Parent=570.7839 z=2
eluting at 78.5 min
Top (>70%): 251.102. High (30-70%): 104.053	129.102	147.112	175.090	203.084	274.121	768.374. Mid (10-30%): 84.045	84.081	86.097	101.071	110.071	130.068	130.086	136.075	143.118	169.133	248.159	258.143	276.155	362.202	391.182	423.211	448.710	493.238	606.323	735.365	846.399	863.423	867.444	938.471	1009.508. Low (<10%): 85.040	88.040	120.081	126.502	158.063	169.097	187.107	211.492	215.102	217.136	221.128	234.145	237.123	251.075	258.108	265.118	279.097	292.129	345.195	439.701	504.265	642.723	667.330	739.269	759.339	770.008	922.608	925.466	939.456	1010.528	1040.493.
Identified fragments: 147.112 y1 +K, 276.155 y2 +E, 391.182 y3 +D, 504.265 y4 +I, 667.330 y5 +Y, 768.374 y6 +T, 867.444 y7 +V, 1009.508 y9 +AA, 203.084 b2 +MA, 274.121 b3 +A, 129.102 y1-H2O, 130.086 y1-NH3, 258.143 y2-H2O, 175.090 a2, 237.123 TY-CO internal, 265.118 TY internal, 84.045 imm. E-H2O, 84.081 imm. K-NH3, 86.097 imm. L/I, 88.040 imm. D, 104.053 imm. M, 136.075 imm. Y
ID: MAAVTYIDEK
P(correct): 0.99
Share of listed intensity explained: 52%
Bond coverage: 9 of 9
Protein match: Serine/threonine-protein kinase PLK1 (PLK1, P53350)
Stretches of unproven order: none

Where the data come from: Derived from Homo sapiens. Sample conditions: strain: K562; treatment: none (nuclear proteome); extract: nuclear extract, FASP digest; method: label-free, SAX fractionation; fraction: SAX pH 8. The spectra were recorded with HCD fragmentation.